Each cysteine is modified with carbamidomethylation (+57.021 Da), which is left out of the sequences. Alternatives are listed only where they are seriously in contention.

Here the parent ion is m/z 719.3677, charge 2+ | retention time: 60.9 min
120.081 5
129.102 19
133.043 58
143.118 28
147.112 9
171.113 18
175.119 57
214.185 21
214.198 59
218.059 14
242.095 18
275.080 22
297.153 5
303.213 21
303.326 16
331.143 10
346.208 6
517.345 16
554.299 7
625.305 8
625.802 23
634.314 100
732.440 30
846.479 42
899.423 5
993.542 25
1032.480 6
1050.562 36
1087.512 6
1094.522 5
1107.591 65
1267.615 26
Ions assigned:
175.119  y1 +R
303.213  y2 +K
517.345  y4 +TI
732.440  y6 +SQ
846.479  y7 +N
993.542  y8 +F
1050.562  y9 +G
1107.591  y10 +G
554.299  y10(2+)
1267.615  y11 +C
634.314  y11(2+)
171.113  b2 +GL
331.143  b3 +C
625.305  y11-H2O(2+)
625.802  y11-NH3(2+)
143.118  a2
218.059  int(CG)
275.080  int(CGG)
120.081  imm(F)
133.043  imm(C(cam))
Match: GLCGGFNSQTIKR, 0.99
PTMs: only the fixed ones | Calculated monoisotopic mass: 1436.7194 Da | Cleavages seen: 9 of 12 | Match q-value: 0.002 | Order not fixed by the main ion series: G1-L2, S8-Q9, T10-I11

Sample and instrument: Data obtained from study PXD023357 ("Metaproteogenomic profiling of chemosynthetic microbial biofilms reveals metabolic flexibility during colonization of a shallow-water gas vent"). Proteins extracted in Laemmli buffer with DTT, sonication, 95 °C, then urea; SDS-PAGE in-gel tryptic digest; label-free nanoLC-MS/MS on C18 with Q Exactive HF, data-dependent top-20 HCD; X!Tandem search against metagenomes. Experimental condition: organism: microbial mat metagenome (Epsilon- and Gammaproteobacteria); material: filamentous microbial biofilm; setting: shallow-water marine gas vent, about 3 m depth; extract: total protein, Laemmli buffer and urea, in-gel trypsin digest; method: label-free nanoLC-MS/MS, C18, Q Exactive HF, data-dependent acquisition. Peptides were produced with trypsin as the protease.